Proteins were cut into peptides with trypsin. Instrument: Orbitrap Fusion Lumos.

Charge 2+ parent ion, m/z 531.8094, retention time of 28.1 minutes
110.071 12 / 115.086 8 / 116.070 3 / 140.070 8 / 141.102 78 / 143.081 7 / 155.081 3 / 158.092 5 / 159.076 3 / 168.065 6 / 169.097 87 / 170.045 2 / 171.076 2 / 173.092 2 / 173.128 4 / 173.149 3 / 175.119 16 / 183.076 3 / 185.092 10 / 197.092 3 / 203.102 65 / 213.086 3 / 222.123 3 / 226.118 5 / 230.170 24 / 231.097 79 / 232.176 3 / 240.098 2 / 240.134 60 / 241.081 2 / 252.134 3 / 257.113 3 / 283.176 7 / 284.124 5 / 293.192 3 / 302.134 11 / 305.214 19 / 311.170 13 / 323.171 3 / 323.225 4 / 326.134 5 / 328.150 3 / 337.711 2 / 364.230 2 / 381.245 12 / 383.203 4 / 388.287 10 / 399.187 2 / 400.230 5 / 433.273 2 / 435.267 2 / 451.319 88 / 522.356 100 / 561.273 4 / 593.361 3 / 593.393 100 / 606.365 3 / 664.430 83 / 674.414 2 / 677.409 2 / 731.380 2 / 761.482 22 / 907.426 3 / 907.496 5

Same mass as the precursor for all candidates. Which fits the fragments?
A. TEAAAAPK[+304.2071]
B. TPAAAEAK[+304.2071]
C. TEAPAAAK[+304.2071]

TEAPAAAK[+304.2071], candidate C.

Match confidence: 0.99
Fragment matches: 593.393 (y3) | 522.356 (y2) | 451.319 (y1) | 169.097 (internal AP) | 664.430 (y4) | 231.097 (b2) | 141.102 (internal AP-28) | 203.102 (a2) | 240.134 (internal APA) | 761.482 (y5) | 305.214 (cleaved tag) | 311.170 (internal APAA) | 381.245 (y5^2) | 302.134 (b3) | 115.086 (internal AA-28) | 143.081 (internal AA) | 284.124 (b3-18) | 213.086 (b2-18) | 399.187 (b4)